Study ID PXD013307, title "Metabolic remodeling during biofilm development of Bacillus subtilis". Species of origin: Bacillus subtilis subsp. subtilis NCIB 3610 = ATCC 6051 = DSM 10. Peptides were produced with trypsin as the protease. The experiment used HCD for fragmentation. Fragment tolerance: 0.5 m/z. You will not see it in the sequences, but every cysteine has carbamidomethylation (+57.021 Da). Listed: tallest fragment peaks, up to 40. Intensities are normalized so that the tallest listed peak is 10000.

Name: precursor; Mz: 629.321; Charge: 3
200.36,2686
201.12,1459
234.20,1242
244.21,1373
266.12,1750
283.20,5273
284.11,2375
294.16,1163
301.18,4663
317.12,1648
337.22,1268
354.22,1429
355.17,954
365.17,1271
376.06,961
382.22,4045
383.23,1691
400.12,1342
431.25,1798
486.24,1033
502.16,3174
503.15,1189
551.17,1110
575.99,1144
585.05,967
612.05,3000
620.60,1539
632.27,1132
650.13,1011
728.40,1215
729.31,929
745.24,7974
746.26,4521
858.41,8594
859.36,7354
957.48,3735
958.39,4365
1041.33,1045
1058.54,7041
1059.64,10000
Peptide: VGAHTIALTCNENSAISK
Est. probability: 90%
Elemental formula: C78H132N24O28S
Monoisotopic mass: 1884.9364 Da
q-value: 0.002
Protein's organism: Bacillus subtilis
Identified fragments: [(382.22, "b8^2"), (365.17, "b4"), (337.22, "a4"), (234.20, "y2"), (632.27, "b7-H2O")]